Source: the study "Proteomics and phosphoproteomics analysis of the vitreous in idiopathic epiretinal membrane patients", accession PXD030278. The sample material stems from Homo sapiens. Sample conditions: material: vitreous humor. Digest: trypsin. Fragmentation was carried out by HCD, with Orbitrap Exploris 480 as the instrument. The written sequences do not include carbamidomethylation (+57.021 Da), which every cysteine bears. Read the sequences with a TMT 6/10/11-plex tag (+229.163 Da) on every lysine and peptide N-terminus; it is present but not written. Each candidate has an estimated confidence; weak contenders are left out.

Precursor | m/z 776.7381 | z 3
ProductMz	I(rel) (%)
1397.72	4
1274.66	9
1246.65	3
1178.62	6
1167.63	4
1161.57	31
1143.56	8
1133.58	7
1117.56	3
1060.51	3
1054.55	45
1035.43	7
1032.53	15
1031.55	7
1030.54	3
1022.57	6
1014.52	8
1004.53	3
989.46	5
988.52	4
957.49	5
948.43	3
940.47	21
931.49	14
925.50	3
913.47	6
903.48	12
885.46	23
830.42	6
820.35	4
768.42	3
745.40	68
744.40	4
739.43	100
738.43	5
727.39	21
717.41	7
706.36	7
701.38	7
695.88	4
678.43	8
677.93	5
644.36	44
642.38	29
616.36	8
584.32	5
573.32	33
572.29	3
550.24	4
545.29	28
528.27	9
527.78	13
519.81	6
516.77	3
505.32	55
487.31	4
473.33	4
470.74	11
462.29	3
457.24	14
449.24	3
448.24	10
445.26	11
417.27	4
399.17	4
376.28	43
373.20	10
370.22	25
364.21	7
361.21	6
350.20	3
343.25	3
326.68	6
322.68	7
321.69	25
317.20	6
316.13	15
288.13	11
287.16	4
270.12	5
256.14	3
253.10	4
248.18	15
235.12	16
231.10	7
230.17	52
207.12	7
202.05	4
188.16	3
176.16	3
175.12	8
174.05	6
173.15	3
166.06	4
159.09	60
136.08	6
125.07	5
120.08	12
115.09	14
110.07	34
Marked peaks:
376.28	y1 +K
505.32	y2 +E
642.38	y3 +H
321.69	y3 2+
739.43	y4 +P
370.22	y4 2+
957.49	y5 +W(+31.99)
1054.55	y6 +P
527.78	y6 2+
1167.63	y7 +L
584.32	y7 2+
1397.72	y9 +TE
317.20	b1 +S
445.26	b3 +GA
573.32	b4 +Q
644.36	b5 +A
745.40	b6 +T
931.49	b7 +W
1032.53	b8 +T
1161.57	b9 +E
1274.66	b10 +L
487.31	y2-H2O
361.21	y4-H2O 2+
940.47	y5-NH3
470.74	y5-NH3 2+
727.39	b6-H2O
913.47	b7-H2O
1014.52	b8-H2O
1143.56	b9-H2O
417.27	a3
616.36	a5
717.41	a6
903.48	a7
1004.53	a8
1133.58	a9
1246.65	a10
207.12	int. PH-CO
231.10	int. TE
235.12	int. PH
270.12	int. TW-H2O
288.13	int. TW
316.13	int. PW(+31.99)
550.24	int. PW(+31.99)PH
110.07	Imm-H
159.09	Imm-W
230.17	intact tag
Putative peptide: SGAQATWTELPW(+31.99)PHEK (90%)
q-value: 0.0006
Source protein: Hemopexin (HPX, P02790)
Protein positions: 387-402
Organism: Homo sapiens
Precursor neutral mass: 2327.192 Da
Order not fixed by the main ion series: G2-A3